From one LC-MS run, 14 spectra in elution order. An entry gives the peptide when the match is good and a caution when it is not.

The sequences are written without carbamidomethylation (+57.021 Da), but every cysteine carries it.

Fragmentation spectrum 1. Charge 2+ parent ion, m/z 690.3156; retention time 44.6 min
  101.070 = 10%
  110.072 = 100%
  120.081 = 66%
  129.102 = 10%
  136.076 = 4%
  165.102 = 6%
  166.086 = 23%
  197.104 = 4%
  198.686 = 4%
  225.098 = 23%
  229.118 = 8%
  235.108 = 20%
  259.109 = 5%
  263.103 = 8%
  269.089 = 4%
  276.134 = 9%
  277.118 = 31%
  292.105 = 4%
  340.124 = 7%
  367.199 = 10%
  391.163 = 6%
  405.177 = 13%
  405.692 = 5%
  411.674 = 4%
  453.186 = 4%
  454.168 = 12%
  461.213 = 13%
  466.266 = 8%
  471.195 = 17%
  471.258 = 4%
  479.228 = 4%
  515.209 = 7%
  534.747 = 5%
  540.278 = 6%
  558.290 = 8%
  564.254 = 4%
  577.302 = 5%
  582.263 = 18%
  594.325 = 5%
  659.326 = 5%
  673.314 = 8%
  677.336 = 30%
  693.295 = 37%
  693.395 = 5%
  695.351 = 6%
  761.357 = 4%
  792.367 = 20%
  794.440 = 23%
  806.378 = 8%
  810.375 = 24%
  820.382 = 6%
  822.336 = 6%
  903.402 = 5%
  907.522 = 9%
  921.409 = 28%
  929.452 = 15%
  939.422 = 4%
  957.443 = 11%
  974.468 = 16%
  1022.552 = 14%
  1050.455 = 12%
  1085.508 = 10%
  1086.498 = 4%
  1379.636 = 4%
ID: HSDNKIDFQEF
Estimated confidence: almost certain, 99%
Other contenders: none
Modified residues: none | Matched intensity: 61% | Cleavages seen: 9 of 10 | Protein: Enolase (eno, A0AAE6M6D2) | Neutral mass: 1378.617 Da
Marked peaks:
mz,ion
110.072,imm. H
120.081,imm. F
277.118,y2-H2O+
677.336,b6-H2O+
810.375,b7+
225.098,b2+
166.086,y1+
235.108,internal-DF-CO
792.367,b7-H2O+
582.263,b5+
929.452,a8+
405.177,y3-H2O+
454.168,b4+
957.443,b8+
101.070,imm. Q
1085.508,b9+
276.134,internal-FQ
263.103,internal-DF
229.118,internal-ID
340.124,b3+
695.351,b6+
391.163,internal-DFQ
534.747,b9-NH3++
405.692,b7++
471.258,internal-DNKI
197.104,a2+
564.254,b5-H2O+
479.228,b8++

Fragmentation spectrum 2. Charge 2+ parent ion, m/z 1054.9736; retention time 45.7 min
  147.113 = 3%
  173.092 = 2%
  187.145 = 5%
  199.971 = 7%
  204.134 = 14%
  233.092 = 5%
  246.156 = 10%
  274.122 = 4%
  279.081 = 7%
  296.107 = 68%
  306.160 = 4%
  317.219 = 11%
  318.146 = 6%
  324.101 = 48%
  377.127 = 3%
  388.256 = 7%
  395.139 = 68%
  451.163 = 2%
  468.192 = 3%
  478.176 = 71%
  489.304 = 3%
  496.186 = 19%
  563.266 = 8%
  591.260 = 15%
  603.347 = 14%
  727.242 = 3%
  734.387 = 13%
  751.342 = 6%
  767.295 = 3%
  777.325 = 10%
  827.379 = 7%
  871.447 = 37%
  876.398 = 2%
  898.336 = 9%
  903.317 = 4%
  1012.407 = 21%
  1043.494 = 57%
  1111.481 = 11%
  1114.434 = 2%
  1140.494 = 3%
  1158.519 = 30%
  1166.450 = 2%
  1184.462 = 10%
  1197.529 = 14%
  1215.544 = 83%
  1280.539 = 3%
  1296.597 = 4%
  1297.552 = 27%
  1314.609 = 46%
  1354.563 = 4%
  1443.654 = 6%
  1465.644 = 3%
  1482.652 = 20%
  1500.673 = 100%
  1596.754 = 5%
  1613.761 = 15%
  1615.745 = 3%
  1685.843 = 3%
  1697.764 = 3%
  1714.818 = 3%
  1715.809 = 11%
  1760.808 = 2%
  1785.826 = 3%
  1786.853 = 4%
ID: CYATIGEVGN[Deamidated]GDHMNTALGK
Estimated confidence: almost certain, 99%
Other contenders: none
Modified residues: deamidation on N10 | Matched intensity: 79% | Cleavages seen: 17 of 19 | Protein: Large ribosomal subunit protein uL2 (rplB, A0A0B7GXP4) | Neutral mass: 2107.933 Da
Marked peaks:
mz,ion
1500.673,y15+
1215.544,y12+
478.176,b4-H2O+
395.139,b3+
296.107,a2+
1043.494,y10+
324.101,b2+
1314.609,y13+
871.447,y8+
1158.519,y11+
1482.652,y15-H2O+
496.186,b4+
591.260,b5-H2O+
1613.761,y16+
1197.529,y12-H2O+
603.347,y6+
204.134,y2+
734.387,y7+
317.219,y3+
777.325,b7-H2O+
388.256,y4+
1443.654,y14+
1296.597,y13-H2O+
1714.818,y17+
489.304,y5+
468.192,a4+
377.127,b3-H2O+
147.113,y1+
876.398,b8-H2O+
173.092,internal-AT

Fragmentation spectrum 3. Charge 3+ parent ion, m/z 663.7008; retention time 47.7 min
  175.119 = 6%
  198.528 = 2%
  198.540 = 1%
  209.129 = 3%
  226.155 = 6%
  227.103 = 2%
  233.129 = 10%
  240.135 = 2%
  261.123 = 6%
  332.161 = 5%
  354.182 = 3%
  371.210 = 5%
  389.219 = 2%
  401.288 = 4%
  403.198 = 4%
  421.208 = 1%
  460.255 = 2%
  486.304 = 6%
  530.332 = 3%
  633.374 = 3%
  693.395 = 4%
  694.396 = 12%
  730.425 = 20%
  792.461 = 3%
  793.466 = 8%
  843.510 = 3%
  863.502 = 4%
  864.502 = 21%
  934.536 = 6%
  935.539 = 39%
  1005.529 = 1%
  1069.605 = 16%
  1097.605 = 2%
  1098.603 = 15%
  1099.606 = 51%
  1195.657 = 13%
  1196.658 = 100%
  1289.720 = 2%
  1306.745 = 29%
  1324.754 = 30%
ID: YKEIQEKPEIPFPLTR via the M+1 peak
Estimated confidence: highly likely, 90%
Other contenders: none
Modified residues: none | Matched intensity: 13% | Cleavages seen: 7 of 15 | Protein: Uncharacterized protein (FUT82_06750, A0A0B7GW28) | Neutral mass: 1988.081 Da (M+1 peak)
Marked peaks:
mz,ion
730.425,y6+
1069.605,y9+
175.119,y1+
486.304,y4+
403.198,b3-H2O+
633.374,y5+
843.510,y7+
421.208,b3+

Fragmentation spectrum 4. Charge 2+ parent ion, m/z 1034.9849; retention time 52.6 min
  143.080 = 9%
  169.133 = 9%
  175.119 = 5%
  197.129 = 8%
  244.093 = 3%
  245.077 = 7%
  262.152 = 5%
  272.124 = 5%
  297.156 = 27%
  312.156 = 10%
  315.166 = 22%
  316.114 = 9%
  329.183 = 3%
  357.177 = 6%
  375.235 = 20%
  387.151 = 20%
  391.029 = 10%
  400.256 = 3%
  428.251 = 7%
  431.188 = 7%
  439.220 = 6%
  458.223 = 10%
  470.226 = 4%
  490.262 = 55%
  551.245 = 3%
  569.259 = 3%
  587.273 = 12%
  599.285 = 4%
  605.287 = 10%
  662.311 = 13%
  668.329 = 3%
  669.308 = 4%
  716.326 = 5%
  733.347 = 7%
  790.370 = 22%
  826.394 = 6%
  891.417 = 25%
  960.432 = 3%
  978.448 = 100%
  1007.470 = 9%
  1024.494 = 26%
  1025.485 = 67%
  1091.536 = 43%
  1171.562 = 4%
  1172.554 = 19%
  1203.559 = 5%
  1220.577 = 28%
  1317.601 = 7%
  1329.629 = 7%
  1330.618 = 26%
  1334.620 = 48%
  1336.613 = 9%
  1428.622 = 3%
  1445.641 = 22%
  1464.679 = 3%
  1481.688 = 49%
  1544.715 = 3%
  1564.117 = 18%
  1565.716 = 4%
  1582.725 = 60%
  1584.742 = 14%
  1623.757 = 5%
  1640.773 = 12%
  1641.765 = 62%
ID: AAEDVTFNEISTGAGN[Deamidated]DISR via the M+1 peak
Estimated confidence: about even, 60%
Other contenders: none
Neutral mass: 2067.955 Da (M+1 peak)
Marked peaks:
mz,ion
978.448,y10+
1582.725,y15+
490.262,y4+
1481.688,y14+
1334.620,y13+
1091.536,y11+
1220.577,y12+
891.417,y9+
790.370,y8+
387.151,b4+
375.235,y3+
662.311,y6+
587.273,b6+
605.287,y5+
316.114,internal-AED
143.080,b2+
245.077,internal-ED
1317.601,b13-H2O+
733.347,y7+
357.177,internal-NEI
262.152,y2+
716.326,b7-H2O+
175.119,y1+
1203.559,y12-NH3+
272.124,b3+
1565.716,y15-NH3+
569.259,b6-H2O+
244.093,internal-NE
960.432,y10-H2O+

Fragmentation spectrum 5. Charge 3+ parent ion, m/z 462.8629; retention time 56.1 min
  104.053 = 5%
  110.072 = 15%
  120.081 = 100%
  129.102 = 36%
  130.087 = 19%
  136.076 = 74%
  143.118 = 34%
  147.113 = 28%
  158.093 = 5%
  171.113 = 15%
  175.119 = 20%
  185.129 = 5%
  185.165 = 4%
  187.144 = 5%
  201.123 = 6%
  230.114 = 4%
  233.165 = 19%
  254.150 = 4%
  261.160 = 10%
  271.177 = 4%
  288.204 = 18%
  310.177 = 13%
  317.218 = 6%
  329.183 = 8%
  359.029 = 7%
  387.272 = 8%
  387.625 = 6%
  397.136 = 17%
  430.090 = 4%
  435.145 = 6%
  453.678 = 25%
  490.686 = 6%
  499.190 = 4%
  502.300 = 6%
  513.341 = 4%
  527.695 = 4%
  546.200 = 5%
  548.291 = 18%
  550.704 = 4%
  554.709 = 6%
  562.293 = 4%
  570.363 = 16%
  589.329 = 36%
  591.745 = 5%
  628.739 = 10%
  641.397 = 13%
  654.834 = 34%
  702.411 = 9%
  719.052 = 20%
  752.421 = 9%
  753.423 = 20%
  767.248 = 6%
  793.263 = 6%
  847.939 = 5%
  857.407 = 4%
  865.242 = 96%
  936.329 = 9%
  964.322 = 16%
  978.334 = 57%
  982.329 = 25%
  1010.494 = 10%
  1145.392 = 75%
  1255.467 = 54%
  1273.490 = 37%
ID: IFEFCGADVYK with a calcium ion in place of two protons (+37.947 Da); the site is not settled
Estimated confidence: highly likely, 90%
Other contenders: none
Protein: Arginine--tRNA ligase (argS, A0AAE6IVN8) | Neutral mass: 1385.567 Da
Marked peaks:
mz,ion
120.081,imm. F
136.076,imm. Y
978.334,b8+
1255.467,y10-H2O+
1273.490,y10+
129.102,y1-H2O+
147.113,y1+
233.165,a2+
130.087,y1-NH3+
310.177,y2+
261.160,b2+
628.739,y10-NH3++
554.709,y9-H2O++
499.190,y8++

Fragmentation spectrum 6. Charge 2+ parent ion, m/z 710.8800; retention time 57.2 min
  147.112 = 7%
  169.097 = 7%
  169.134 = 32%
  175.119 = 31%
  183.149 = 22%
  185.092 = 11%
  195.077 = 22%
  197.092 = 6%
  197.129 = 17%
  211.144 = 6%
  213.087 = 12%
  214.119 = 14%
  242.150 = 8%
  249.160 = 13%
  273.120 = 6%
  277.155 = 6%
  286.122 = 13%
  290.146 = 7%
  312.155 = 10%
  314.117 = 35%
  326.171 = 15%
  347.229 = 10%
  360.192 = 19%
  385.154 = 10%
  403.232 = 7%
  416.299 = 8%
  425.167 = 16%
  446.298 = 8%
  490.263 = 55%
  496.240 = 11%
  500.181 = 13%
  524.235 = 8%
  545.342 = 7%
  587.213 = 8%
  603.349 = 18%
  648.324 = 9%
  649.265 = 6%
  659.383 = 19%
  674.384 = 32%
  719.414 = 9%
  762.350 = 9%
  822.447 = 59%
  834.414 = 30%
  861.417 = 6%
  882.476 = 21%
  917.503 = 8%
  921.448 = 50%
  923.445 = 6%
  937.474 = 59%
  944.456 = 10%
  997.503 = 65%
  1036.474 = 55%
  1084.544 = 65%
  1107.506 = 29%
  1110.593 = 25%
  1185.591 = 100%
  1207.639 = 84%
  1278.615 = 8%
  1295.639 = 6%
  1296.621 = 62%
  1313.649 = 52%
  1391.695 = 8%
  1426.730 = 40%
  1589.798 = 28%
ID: VNPLDYCIVTVK
Estimated confidence: almost certain, 99%
Other contenders: none
Modified residues: only the fixed ones | Matched intensity: 17% | Cleavages seen: 8 of 11 | Neutral mass: 1419.745 Da
Marked peaks:
mz,ion
1207.639,y10+
997.503,y8+
1110.593,y9+
882.476,y7+
214.119,b2+
347.229,y3+
719.414,y6+
446.298,y4+
147.112,y1+
197.092,b2-NH3+

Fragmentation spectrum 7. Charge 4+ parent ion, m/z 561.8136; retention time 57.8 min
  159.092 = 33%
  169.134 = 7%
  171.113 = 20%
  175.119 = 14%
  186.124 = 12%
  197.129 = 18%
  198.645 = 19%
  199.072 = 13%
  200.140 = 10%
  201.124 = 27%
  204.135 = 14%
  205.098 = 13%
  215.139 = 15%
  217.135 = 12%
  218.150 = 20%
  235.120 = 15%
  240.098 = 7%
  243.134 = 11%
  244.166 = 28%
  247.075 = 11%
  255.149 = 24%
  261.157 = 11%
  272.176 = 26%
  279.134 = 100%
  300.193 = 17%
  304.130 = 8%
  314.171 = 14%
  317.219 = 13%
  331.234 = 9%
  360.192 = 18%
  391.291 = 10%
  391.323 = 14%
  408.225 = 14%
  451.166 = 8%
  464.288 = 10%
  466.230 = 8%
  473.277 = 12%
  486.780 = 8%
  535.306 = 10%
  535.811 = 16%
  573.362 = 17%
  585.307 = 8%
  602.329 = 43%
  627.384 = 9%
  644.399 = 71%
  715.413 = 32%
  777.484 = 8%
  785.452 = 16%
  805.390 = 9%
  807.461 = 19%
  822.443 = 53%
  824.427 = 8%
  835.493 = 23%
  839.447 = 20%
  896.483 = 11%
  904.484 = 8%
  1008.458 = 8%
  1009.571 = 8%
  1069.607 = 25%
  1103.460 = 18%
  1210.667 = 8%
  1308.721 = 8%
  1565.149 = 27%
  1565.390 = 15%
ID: NKPVYIMGIGTPHYILEAVK via the M+1 peak
Estimated confidence: highly likely, 85%
Other contenders: none
Modified residues: none | Matched intensity: 17% | Cleavages seen: 6 of 19 | Protein: Queuine tRNA-ribosyltransferase (tgt, A0A0B7GVY5) | Neutral mass: 2243.225 Da (M+1 peak)
Marked peaks:
mz,ion
602.329,b5+
715.413,b6+
1069.607,y9+
835.493,y7+
300.193,y3-NH3+
535.811,y9++ M+1
317.219,y3+
535.306,y9++
486.780,y8++
585.307,b5-NH3+

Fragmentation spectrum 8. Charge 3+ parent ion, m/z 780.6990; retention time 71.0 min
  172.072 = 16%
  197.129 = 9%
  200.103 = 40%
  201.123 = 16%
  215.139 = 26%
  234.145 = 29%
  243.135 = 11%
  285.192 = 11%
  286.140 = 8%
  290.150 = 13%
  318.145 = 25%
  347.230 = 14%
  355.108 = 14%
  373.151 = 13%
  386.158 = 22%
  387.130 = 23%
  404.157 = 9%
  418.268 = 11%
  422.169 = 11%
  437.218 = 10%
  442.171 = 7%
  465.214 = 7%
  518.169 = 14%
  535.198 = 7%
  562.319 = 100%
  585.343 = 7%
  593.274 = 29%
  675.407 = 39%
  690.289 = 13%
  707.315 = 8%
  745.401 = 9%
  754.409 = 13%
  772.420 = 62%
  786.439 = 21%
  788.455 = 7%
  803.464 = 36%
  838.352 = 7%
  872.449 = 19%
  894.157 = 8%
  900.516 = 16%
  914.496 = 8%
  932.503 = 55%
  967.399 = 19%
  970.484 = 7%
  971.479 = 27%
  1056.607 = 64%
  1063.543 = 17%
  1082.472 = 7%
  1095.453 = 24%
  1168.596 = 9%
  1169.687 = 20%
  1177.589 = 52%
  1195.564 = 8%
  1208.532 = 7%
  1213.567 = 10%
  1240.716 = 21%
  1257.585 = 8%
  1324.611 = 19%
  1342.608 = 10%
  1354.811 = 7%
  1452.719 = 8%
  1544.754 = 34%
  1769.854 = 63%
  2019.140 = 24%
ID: GNYSM[Oxidation]PGYFQNMEQIGSALSK via the M+2 peak
Estimated confidence: more likely than not, 75%
Other contenders: GNYSMP[Oxidation]GYFQNMEQIGSALSK via the M+2 peak, less likely, 15%
Neutral mass: 2339.075 Da (M+2 peak)
Marked peaks under the best match:
mz,ion
562.319,y6+
1769.854,y16+
932.503,y9+
1177.589,y11+
675.407,y7+
803.464,y8+
593.274,internal-PGYFQ
234.145,y2+
318.145,internal-PGY
786.439,y8-NH3+
1063.543,y10+
172.072,b2+
201.123,y4-NH3++
347.230,y3+
418.268,y4+
422.169,b4+
404.157,b4-H2O+
1452.719,y13+
707.315,internal-PGYFQN
914.496,y9-H2O+
465.214,internal-PGYF

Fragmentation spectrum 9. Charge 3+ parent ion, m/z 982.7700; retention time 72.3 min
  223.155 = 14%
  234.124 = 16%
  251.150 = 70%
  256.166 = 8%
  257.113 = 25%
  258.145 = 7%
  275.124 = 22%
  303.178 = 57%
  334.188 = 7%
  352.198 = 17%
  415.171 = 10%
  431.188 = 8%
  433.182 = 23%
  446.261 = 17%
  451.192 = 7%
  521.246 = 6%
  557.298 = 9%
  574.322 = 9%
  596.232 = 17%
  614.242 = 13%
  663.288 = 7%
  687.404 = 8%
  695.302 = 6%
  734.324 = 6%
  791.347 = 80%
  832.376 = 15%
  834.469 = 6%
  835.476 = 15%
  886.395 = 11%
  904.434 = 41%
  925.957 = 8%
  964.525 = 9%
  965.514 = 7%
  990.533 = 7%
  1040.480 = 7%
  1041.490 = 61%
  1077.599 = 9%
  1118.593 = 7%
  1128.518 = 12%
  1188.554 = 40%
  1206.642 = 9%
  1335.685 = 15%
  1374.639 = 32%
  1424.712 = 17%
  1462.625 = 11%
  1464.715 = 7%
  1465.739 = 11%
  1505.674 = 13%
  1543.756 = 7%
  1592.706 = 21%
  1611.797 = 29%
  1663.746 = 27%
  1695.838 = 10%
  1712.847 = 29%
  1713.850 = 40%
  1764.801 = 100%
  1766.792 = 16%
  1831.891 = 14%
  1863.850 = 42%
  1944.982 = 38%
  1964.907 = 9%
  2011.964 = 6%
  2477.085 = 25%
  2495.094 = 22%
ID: M[Oxidation]ATKYVYFFGN[Deamidated]GDADGDESMRAELGGK
Estimated confidence: about even, 45%
Other contenders: none
Neutral mass: 2945.288 Da
Marked peaks:
mz,ion
557.298,y6-NH3+
574.322,y6+
431.188,b4-NH3+

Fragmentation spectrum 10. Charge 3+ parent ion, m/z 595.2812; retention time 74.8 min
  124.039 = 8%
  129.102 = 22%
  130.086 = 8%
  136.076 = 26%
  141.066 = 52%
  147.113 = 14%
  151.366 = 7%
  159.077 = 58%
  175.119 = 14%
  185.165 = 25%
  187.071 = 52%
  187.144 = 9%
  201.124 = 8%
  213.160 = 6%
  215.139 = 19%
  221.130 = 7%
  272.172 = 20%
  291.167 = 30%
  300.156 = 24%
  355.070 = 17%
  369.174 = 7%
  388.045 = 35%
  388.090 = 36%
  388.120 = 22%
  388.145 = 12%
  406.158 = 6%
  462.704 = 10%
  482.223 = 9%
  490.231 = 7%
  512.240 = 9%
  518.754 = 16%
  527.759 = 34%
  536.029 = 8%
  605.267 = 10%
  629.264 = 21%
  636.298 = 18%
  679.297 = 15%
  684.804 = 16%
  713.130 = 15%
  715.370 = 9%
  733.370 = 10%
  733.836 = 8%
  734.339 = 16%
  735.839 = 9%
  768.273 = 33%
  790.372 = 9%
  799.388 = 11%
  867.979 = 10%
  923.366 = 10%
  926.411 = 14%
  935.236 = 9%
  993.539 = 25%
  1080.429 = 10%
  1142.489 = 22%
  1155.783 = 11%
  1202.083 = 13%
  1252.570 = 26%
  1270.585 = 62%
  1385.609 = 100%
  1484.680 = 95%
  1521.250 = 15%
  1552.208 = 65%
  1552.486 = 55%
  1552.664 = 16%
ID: GELVDTDALVEALESGK, carrying a calcium ion in place of two protons (+37.947 Da) at an undetermined site
Estimated confidence: highly likely, 90%
Other contenders: none
Neutral mass: 1782.822 Da
Marked peaks:
mz,ion
1385.609,y13+
1484.680,y14+
1270.585,y12+
159.077,a2+
187.071,b2+
768.273,b7+
291.167,y3+
1252.570,y12-H2O+
185.165,internal-LV-CO
300.156,b3+
129.102,y1-H2O+
147.113,y1+
799.388,y15++
733.370,y7+
130.086,y1-NH3+
733.836,y14-H2O++
213.160,internal-LV

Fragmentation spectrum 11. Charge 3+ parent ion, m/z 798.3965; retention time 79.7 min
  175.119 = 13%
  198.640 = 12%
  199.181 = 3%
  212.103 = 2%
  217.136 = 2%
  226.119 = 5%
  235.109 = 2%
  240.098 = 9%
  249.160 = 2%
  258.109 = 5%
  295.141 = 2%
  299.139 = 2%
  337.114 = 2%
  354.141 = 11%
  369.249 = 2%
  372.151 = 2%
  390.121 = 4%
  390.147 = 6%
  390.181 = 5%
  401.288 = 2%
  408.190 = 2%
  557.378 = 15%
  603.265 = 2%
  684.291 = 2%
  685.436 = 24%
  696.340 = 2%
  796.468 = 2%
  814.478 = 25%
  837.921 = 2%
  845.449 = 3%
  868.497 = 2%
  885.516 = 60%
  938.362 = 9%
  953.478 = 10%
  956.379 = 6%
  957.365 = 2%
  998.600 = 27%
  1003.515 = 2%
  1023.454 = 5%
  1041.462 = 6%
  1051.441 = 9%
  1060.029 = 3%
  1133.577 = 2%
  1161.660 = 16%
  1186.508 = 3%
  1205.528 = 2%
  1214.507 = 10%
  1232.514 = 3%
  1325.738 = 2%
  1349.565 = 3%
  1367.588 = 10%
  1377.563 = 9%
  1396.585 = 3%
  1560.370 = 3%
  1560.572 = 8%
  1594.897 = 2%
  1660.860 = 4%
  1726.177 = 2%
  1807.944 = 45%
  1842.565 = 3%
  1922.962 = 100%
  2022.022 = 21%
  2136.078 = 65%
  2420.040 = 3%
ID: unassigned
Neutral mass: 2392.168 Da

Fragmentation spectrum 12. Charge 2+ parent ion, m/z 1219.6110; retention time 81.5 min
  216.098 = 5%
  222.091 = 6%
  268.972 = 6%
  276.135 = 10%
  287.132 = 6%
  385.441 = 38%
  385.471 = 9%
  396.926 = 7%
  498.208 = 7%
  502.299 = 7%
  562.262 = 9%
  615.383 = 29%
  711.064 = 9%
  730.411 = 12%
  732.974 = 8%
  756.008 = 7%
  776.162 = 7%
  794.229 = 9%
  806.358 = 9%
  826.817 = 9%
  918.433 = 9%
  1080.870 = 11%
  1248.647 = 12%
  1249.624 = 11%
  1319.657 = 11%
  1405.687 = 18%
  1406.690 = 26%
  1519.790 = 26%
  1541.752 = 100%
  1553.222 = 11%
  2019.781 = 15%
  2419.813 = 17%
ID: AGFQSAQDLLSAGMSELDIQNLK via the M+2 peak
Estimated confidence: highly likely, 90%
Other contenders: none
Modified residues: none | Matched intensity: 16% | Cleavages seen: 6 of 22 | Protein: Nuclease SbcCD subunit C (sbcC, A0AAE6M7S3) | Neutral mass: 2437.207 Da (M+2 peak)
Marked peaks:
mz,ion
615.383,y5+
730.411,y6+
276.135,b3+
918.433,b9+
562.262,b6+
502.299,y4+

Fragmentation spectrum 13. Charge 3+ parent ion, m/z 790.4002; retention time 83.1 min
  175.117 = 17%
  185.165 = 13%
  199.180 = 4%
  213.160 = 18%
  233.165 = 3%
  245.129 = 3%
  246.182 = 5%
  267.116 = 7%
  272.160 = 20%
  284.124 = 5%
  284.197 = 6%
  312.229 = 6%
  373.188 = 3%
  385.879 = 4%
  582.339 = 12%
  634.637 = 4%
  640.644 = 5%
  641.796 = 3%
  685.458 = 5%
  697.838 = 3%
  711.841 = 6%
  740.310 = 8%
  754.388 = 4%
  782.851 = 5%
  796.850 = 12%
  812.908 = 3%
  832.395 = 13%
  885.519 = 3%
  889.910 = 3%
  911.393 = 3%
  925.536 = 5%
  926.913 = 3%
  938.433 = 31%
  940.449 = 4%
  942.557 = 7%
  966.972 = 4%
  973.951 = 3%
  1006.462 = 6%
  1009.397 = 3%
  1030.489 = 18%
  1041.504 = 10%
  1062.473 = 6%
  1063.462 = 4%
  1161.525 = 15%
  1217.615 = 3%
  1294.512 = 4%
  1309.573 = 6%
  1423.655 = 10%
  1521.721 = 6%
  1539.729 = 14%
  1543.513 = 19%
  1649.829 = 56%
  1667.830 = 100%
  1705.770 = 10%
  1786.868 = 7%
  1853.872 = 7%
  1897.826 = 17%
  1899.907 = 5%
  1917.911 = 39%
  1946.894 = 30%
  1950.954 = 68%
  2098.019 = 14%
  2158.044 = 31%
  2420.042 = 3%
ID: TGIFPADPFQSLDQEGVGLLVK + a potassium ion in place of a proton (+37.956 Da) (site open)
Estimated confidence: less likely, 35%
Other contenders: none
Neutral mass: 2368.179 Da
Marked peaks:
mz,ion
1667.830,y15+
1950.954,y18+
1649.829,y15-H2O+
272.160,b3+
1897.826,b18+
2098.019,y19+
942.557,y9+
1853.872,y17+
284.197,internal-GLL
284.124,internal-PAD
685.458,y7+
925.536,y9-NH3+
246.182,y2+
966.972,y18-H2O++
373.188,internal-PFQ

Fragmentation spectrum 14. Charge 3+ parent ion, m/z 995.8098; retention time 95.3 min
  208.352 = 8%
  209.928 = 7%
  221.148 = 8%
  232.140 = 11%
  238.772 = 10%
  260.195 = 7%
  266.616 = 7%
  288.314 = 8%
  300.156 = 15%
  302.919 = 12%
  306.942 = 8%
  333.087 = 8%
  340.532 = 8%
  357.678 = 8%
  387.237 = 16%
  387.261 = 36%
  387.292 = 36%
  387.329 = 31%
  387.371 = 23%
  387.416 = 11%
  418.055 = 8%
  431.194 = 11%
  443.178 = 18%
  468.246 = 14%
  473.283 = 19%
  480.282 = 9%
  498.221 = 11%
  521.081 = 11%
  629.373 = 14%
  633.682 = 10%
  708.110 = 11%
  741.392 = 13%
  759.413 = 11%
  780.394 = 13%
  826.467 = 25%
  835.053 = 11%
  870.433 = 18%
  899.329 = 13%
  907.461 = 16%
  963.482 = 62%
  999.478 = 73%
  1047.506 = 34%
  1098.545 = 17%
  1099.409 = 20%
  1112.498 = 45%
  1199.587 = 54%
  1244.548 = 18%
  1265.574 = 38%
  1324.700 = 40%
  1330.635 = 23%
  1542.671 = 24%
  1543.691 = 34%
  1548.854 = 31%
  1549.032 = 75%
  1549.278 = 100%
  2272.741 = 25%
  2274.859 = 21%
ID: GLTDDFHPTQMLADIMTVEENFGYLK
Estimated confidence: highly likely, 90%
Other contenders: none
Modified residues: none | Matched intensity: 26% | Cleavages seen: 10 of 25 | Protein: Ornithine carbamoyltransferase (argI, A0A0B7GUI7) | Neutral mass: 2984.408 Da
Marked peaks:
mz,ion
999.478,y8+
1199.587,y10+
1112.498,b10+
1542.671,b14+
1330.635,y11+
870.433,y7+
1244.548,b22-H2O++
1098.545,y9+
300.156,internal-LAD
741.392,y6+
431.194,internal-MLAD
480.282,y4+
260.195,y2+

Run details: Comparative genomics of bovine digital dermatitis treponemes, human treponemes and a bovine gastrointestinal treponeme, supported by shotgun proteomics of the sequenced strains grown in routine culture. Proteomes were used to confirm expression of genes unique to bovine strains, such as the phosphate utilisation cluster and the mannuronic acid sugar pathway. Conditions of this sample: organism: Treponema phagedenis; material: cell pellet. Proteins were digested with trypsin. Mass spectrometer: Q Exactive.